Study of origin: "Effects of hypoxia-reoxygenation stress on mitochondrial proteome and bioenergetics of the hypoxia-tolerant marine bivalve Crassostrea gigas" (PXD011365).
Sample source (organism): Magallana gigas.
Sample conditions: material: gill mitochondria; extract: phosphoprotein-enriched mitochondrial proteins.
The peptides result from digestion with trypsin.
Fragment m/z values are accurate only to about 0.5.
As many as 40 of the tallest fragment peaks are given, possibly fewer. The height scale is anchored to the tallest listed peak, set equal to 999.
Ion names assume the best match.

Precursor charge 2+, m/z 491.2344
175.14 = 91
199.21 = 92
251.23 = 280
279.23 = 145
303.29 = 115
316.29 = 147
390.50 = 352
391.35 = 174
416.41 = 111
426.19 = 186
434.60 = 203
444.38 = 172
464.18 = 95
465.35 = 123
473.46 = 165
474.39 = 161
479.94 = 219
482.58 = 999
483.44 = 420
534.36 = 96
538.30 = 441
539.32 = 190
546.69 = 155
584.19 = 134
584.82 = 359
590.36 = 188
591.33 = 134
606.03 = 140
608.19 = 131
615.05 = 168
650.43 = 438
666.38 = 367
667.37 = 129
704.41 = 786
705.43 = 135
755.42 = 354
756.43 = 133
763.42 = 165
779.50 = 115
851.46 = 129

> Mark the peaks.
538.30: y4
666.38: y5 +Q
779.50: y6 +I
390.50: y6(2+)
316.29: b3 +SDI
444.38: b4 +Q
426.19: b4-18
175.14: y1 or a2
482.58: precursor-18(2+)
539.32: y4 isotope
667.37: y5 isotope

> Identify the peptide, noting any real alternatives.
* SDIQFTDR (confidence 99%)

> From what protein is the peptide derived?
Translocation protein SEC62 (A0A8W8JRA3), residues 146 to 153; it is shared, with other genes numbering 4.